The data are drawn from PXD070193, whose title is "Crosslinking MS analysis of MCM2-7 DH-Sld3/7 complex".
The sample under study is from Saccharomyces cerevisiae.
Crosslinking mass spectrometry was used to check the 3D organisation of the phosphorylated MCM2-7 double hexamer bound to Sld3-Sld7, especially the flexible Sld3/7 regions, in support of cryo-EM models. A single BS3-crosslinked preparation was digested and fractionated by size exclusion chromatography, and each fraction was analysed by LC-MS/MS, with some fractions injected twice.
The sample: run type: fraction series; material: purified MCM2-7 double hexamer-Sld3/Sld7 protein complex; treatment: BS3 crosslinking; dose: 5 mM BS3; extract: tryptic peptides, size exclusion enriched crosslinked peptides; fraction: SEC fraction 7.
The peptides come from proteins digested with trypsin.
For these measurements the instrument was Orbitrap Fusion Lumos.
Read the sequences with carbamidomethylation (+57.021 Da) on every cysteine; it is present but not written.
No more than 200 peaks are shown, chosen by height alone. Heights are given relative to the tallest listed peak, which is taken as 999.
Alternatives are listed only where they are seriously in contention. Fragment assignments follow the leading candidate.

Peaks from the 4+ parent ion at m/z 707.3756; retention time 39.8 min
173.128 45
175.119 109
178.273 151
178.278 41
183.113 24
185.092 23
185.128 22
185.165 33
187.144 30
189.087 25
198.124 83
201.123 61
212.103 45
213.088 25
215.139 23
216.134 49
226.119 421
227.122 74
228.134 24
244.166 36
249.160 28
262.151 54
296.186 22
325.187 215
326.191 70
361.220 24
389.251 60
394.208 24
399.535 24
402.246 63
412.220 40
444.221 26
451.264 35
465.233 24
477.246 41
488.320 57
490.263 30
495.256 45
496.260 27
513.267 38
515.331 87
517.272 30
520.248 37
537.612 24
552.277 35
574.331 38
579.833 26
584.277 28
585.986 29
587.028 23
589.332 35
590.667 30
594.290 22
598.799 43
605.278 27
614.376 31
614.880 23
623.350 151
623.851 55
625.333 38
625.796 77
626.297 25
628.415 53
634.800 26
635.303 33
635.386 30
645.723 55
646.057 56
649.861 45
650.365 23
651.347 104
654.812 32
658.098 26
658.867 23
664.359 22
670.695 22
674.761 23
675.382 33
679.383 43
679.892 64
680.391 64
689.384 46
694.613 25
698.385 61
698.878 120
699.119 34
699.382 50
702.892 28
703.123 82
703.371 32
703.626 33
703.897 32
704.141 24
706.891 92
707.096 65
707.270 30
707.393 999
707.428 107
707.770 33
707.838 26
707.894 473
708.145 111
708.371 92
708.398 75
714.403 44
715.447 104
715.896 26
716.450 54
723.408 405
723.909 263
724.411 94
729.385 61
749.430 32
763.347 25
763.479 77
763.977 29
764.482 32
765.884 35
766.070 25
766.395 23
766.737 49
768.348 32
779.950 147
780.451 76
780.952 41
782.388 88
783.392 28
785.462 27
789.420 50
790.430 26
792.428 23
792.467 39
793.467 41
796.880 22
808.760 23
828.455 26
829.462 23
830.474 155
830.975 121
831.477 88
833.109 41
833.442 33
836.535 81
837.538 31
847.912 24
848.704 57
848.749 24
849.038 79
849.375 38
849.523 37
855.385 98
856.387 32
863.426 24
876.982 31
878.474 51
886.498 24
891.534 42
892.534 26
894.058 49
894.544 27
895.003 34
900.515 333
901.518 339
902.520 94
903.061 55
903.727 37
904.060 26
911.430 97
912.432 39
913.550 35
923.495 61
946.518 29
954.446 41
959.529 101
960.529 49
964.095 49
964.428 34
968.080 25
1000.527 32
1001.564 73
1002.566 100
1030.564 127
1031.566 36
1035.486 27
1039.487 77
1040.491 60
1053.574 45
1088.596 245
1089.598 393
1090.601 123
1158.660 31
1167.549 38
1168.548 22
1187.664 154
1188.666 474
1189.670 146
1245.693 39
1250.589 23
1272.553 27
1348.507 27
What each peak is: 175.119 is y1, 574.331 is y5, 675.382 is y6, 789.420 is y7, 959.529 is y9, 1030.564 is y10, 1158.660 is y11, 579.833 is y11 2+, 1245.693 is y12, 623.350 is y12 2+, 679.892 is y13 2+, 723.408 is y14 2+, 779.950 is y15 2+, 830.474 is y16 2+, 552.277 is b5, 651.347 is b6, 782.388 is b7, 911.430 is b8, 1039.487 is b9, 520.248 is b9 2+, 1167.549 is b10, 584.277 is b10 2+, 634.800 is b11 2+, 714.403 is y14-H2O 2+, 1250.589 is b11-H2O, 625.796 is b11-H2O 2+, 703.123 is precursor-NH3 4+, 623.851 is y12 2+ iso1, 626.297 is b11-H2O 2+ iso1, 635.303 is b11 2+ iso1, 680.391 is y13 2+ iso1, 703.371 is precursor-NH3 4+ iso1, 703.626 is precursor-NH3 4+ iso2, 723.909 is y14 2+ iso1, 724.411 is y14 2+ iso2, 780.451 is y15 2+ iso1, 780.952 is y15 2+ iso2, 783.392 is b7 iso1, 790.430 is y7 iso1, 830.975 is y16 2+ iso1, 831.477 is y16 2+ iso2, 912.432 is b8 iso1, 960.529 is y9 iso1, 1031.566 is y10 iso1, 1040.491 is b9 iso1, 1168.548 is b10 iso1
What it could be:
- TAIHEVMEQQTISISKAGINTTLNAR [firm]
Chemical formula: C119H204N36O41S | Monoisotopic mass: 2825.4705 Da | Error: +1.0 ppm | Bond coverage: 17 of 25 | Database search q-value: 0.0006 | Source protein: DNA replication licensing factor MCM7 (MCM7, P38132) | Stretches of unproven order: T1-E5, G18-I19, T22-A25